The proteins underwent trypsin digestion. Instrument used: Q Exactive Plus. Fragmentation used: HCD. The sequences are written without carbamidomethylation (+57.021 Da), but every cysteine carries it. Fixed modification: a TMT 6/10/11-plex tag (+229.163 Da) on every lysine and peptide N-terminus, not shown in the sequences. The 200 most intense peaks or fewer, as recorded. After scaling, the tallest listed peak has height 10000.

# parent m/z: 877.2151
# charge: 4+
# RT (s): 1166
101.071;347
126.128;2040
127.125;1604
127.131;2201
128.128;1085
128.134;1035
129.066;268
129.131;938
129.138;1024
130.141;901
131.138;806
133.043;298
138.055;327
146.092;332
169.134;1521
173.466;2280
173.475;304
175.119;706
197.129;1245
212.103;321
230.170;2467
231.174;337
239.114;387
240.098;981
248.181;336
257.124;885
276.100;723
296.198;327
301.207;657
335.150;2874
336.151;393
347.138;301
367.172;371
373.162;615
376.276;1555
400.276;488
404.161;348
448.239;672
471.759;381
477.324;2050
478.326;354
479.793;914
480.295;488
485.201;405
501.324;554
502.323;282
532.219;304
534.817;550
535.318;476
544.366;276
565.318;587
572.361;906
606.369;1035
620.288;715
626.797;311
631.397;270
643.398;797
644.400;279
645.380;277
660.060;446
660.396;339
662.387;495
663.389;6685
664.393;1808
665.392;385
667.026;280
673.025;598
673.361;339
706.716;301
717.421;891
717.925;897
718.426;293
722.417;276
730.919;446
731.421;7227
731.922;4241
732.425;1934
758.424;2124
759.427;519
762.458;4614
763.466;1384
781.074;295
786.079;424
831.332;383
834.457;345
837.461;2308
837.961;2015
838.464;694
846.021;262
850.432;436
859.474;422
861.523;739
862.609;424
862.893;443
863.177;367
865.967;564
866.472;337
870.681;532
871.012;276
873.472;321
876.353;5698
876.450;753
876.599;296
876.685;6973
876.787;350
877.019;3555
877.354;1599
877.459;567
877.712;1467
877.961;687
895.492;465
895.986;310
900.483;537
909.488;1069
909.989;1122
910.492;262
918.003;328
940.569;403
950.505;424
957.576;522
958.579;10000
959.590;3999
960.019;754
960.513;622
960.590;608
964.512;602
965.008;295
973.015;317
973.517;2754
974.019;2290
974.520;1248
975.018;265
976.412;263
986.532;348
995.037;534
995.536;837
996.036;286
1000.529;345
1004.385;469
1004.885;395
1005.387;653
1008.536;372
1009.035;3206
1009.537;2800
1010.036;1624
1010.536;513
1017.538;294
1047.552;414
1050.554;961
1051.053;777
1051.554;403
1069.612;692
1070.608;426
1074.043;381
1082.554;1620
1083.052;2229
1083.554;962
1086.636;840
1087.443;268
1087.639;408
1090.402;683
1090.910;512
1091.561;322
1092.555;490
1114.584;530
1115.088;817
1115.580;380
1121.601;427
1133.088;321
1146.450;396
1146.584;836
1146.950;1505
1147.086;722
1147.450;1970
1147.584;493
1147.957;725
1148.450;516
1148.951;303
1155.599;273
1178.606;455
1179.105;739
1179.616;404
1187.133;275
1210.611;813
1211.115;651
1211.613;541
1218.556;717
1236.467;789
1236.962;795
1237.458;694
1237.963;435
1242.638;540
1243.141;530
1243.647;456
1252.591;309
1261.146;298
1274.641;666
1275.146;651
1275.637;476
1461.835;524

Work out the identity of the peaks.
[(101.071, "imm. Q"), (126.128, "reporter ion"), (127.125, "reporter ion"), (127.131, "reporter ion"), (128.128, "reporter ion"), (128.134, "reporter ion"), (129.131, "reporter ion"), (129.138, "reporter ion"), (130.141, "reporter ion"), (131.138, "reporter ion"), (169.134, "int. PV-CO"), (197.129, "int. PV"), (230.170, "whole tag"), (231.174, "whole tag 13C"), (257.124, "int. QQ"), (276.100, "int. M(ox)Q"), (296.198, "int. PVV"), (301.207, "b1"), (347.138, "int. QAM(ox)"), (376.276, "y1"), (400.276, "b2"), (404.161, "int. M(ox)QQ"), (477.324, "y2"), (478.326, "y2 13C"), (479.793, "y7++"), (480.295, "y7++ 13C"), (485.201, "int. PN(deam)GSQ"), (501.324, "b3"), (502.323, "int. SGK"), (532.219, "int. M(ox)QQQ"), (534.817, "y8-H2O++"), (535.318, "y8-H2O++ 13C"), (544.366, "a4"), (572.361, "b4"), (606.369, "y3"), (643.398, "b5"), (644.400, "b5 13C"), (645.380, "y4-H2O"), (663.389, "y4"), (664.393, "y4 13C"), (665.392, "y4 13C2"), (722.417, "b11-H2O++"), (731.421, "b11++"), (731.922, "b11++ 13C"), (732.425, "b11++ 13C2"), (758.424, "b6"), (759.427, "b6 13C"), (762.458, "y5"), (763.466, "y5 13C"), (837.461, "b13++"), (837.961, "b13++ 13C"), (838.464, "b13++ 13C2"), (859.474, "b7"), (861.523, "y6"), (865.967, "b14++"), (866.472, "b14++ 13C"), (900.483, "b15-H2O++"), (909.488, "b15++"), (909.989, "b15++ 13C"), (910.492, "b15++ 13C2"), (940.569, "y7-H2O"), (958.579, "y7"), (959.590, "y7 13C"), (960.590, "y7 13C2"), (964.512, "b16-H2O++"), (965.008, "b16-H2O++ 13C"), (973.517, "b16++"), (974.019, "b16++ 13C"), (974.520, "b16++ 13C2"), (975.018, "b16++ 13C3"), (1000.529, "b17-NH3++"), (1009.035, "b17++"), (1009.537, "b17++ 13C"), (1010.036, "b17++ 13C2"), (1010.536, "b17++ 13C3"), (1047.552, "b9"), (1069.612, "y8-NH3"), (1070.608, "y8-NH3 13C"), (1074.043, "b18-NH3++"), (1082.554, "b18++"), (1083.052, "b18++ 13C"), (1083.554, "b18++ 13C2"), (1086.636, "y8"), (1087.639, "y8 13C"), (1146.584, "b19++"), (1147.086, "b19++ 13C"), (1147.584, "b19++ 13C2"), (1210.611, "b20++"), (1211.115, "b20++ 13C"), (1211.613, "b20++ 13C2"), (1274.641, "b21++"), (1275.146, "b21++ 13C"), (1275.637, "b21++ 13C2"), (1461.835, "b11")]

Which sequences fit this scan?
1. AVTAADTTSGKPN(deam)GSQAM(ox)QQQPVVGETK: 95%

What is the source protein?
Uncharacterized protein (CTHT_0011430, G0S0W0, Chaetomium thermophilum), residues 235 to 262.